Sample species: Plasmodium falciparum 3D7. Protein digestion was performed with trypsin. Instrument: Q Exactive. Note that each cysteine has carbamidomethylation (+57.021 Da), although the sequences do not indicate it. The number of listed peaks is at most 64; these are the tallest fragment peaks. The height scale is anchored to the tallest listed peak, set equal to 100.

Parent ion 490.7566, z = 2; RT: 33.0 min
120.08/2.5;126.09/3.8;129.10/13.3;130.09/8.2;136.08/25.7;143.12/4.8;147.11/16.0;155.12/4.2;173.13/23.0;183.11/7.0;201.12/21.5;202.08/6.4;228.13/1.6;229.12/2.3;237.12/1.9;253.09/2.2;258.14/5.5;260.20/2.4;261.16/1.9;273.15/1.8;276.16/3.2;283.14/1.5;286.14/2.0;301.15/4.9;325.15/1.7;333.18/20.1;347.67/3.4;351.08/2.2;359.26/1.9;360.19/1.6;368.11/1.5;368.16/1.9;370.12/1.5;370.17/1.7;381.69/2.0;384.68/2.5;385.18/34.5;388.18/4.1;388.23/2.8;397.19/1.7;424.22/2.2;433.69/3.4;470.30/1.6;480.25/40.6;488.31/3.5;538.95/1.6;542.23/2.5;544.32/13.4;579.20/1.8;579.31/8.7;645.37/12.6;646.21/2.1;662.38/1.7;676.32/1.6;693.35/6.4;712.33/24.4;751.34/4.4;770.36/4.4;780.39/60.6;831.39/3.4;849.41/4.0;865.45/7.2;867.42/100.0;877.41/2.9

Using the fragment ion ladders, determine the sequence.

For precursor m/z 490.7566 and charge 2+: neutral mass 979.499 Da.

The y ions, taken from the C-terminus, build up from water plus a proton (19.018):
y1 147.11: +128.09 = K
y2 276.16: +129.05 = E
y3 333.18: +57.02 = G
y4 480.25: +147.07 = F
y5 579.31: +99.06 = V
y6 693.35: +114.04 = N
y7 780.39: +87.04 = S
y8 867.42: +87.03 = S
MH+ - last y ion: 113.09 = L/I

Spectrum assigned to ISSNVFGEK (calc. 979.497 Da). Caveat: nothing in these steps tells L from I.

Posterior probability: 99%
Fragment assignments: {"867.42": "y(8)", "780.39": "y(7)", "480.25": "y(4)", "173.13": "a(2)", "201.12": "b(2)", "333.18": "y(3)", "147.11": "y(1)", "129.10": "y(1)-H2O", "579.31": "y(5)", "130.09": "y(1)-NH3", "183.11": "b(2)-H2O", "693.35": "y(6)", "202.08": "internal SN", "258.14": "y(2)-H2O", "301.15": "internal SNV", "388.18": "internal SSNV", "849.41": "y(8)-H2O", "276.16": "y(2)", "120.08": "immonium F", "381.69": "y(7)-H2O^2", "283.14": "internal SNV-H2O"}